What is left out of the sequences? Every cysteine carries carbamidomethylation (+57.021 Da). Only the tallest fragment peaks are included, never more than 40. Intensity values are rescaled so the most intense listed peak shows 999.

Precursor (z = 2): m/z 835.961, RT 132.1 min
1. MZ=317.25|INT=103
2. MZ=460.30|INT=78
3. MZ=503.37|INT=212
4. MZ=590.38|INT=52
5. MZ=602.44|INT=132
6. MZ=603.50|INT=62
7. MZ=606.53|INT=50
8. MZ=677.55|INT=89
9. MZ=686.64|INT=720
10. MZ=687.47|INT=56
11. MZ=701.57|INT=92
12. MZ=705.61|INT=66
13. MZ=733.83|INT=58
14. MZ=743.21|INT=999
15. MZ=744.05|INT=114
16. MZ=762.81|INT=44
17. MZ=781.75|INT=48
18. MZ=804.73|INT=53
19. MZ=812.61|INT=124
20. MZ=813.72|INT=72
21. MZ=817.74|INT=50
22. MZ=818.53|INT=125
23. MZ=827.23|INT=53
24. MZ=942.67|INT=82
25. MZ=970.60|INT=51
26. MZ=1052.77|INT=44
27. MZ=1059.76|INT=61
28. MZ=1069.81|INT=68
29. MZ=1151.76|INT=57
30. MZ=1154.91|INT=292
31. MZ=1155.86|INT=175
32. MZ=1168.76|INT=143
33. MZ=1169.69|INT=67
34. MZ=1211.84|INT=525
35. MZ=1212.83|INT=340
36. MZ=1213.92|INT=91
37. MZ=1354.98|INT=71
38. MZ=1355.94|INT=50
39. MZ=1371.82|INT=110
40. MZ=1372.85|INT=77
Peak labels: 743.21 is y14++ | 686.64 is y13++ | 1211.84 is y12 | 1212.83 is y12 M+1 | 1154.91 is y11 | 503.37 is y5 | 1155.86 is y11 M+1 | 1168.76 is b11 | 602.44 is y6 | 812.61 is y8-NH3 | 1371.82 is y13 | 317.25 is y3 | 701.57 is y7 | 677.55 is y13-H2O++ | 942.67 is y9 | 460.30 is b4 | 1372.85 is y13 M+1 | 813.72 is y8-NH3 M+1 | 1069.81 is b10 | 1169.69 is b11 M+1 | 603.50 is y6 M+1 | 1151.76 is b11-NH3 | 827.23 is parent-H2O++ | 970.60 is b9 | 606.53 is y12++
Potential peptides:
- SVLCGPDIQVVSVGIK	very strong, 99%
PTMs: only the fixed ones; Formula: C73H127N19O23S; Calculated monoisotopic mass: 1669.9073 Da; Matched intensity: 83%; Bonds covered: 9 of 15; Peptide ends: one end was not made by the enzyme

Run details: Sample species: Sus scrofa domesticus. Conditions of this sample: material: decellularized breast fatty tissue extracellular matrix. Digestion enzyme: trypsin. Spectra from LTQ Orbitrap Elite. Expect fragment mass errors of up to 0.5 m/z.